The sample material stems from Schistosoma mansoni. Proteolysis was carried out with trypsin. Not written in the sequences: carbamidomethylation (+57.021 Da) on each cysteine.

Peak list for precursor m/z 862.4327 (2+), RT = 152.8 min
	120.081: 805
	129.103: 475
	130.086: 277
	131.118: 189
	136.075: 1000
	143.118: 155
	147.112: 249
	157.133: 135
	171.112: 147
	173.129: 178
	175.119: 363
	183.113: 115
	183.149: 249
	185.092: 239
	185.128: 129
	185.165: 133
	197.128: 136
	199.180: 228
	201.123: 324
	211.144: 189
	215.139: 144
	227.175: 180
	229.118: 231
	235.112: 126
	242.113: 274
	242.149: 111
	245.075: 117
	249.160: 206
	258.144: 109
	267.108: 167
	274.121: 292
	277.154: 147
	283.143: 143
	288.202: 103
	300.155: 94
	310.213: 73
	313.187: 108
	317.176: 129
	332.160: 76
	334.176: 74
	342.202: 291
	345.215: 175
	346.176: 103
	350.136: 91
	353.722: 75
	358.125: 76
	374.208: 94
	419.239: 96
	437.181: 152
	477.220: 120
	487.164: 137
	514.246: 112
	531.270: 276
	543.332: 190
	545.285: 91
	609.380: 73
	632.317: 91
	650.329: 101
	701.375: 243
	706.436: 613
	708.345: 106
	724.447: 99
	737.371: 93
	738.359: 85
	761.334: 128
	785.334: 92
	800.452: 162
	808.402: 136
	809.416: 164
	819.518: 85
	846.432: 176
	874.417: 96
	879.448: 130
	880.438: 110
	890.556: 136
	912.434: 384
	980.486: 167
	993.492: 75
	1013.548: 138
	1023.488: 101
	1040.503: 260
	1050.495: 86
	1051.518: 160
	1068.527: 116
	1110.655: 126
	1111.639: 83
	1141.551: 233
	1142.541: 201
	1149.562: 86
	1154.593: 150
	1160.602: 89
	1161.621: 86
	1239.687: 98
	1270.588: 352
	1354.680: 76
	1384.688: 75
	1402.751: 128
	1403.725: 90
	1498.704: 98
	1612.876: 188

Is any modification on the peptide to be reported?
Nope.

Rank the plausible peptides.
IDGDYFNVVGLPVCR
Reliability: good

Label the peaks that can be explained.
* 175.119 = y1
* 531.270 = y4
* 701.375 = y6
* 800.452 = y7
* 1013.548 = y9
* 1160.602 = y10
* 229.118 = b2
* 1023.488 = b9
* 514.246 = y4-17
* 201.123 = a2
* 258.144 = a3
* 310.213 = internal LPV
* 313.187 = internal NVV
* 120.081 = immonium F
* 136.075 = immonium Y

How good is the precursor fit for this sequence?
Since the calculated m/z is 862.4272, the error works out to +6.3 ppm.

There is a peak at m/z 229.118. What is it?
m/z 229.118 is due to b2, that is, the first 2 residues (ID), charge 1+.

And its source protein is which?
Putative maf protein (A0A3Q0KGM9), residues 201 to 215.